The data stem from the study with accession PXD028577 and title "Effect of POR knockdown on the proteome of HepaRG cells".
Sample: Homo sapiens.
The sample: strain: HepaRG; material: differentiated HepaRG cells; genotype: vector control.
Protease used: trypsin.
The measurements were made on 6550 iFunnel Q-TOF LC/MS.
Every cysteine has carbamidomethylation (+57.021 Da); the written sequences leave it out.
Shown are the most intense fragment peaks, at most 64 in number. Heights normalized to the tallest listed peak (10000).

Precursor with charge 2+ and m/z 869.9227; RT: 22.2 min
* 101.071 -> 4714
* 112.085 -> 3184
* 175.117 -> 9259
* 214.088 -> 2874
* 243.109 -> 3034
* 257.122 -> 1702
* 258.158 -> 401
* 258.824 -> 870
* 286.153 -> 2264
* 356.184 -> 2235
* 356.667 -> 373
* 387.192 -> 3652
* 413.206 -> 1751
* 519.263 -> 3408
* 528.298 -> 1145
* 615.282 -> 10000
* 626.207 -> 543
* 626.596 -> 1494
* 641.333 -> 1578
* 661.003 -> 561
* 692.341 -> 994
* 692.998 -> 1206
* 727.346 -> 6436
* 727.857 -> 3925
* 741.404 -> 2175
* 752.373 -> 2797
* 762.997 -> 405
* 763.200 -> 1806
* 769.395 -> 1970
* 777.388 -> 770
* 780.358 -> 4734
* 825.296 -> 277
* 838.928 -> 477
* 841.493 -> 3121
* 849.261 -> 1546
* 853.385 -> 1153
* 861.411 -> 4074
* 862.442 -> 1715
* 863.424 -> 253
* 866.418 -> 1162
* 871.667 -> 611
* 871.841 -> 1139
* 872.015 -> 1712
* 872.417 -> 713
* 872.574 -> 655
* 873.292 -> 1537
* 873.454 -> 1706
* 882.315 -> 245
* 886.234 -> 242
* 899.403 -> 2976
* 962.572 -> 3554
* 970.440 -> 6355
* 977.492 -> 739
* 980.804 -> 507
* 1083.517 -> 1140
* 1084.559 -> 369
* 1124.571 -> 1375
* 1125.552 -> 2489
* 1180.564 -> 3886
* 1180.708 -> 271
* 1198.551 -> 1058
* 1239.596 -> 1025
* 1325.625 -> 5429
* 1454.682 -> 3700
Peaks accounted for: 175.117 y(1) +R | 387.192 y(3) +PD | 615.282 y(6) +GGN | 899.403 y(8) +HF | 970.440 y(9) +A | 1083.517 y(10) +I | 1325.625 y(12) +QN | 727.346 y(13)²⁺ +Q | 286.153 b(2) +WV | 769.395 b(6) | 977.492 b(8) +AH | 1124.571 b(9) +F | 752.373 b(6)-NH3 | 258.158 a(2) | 741.404 a(6) | 861.411 precursor-NH3²⁺ | 243.109 QN internal | 257.122 QQ internal | 101.071 immonium Q | 112.085 immonium R-NH3
Best hit: WVQQNIAHFGGNPDR
Reliability: very high, 99%
Runners-up: none
Elemental formula: C77H111N25O22
Calculated monoisotopic mass: 1737.8336 Da
From protein: Cocaine esterase (CES2, O00748)
Position in protein: 207-221
Protein's organism: Homo sapiens
Neutral mass: 1737.831 Da
Order not shown by the fragments: W1-V2, Q4-N5, G10-N12, P13-D14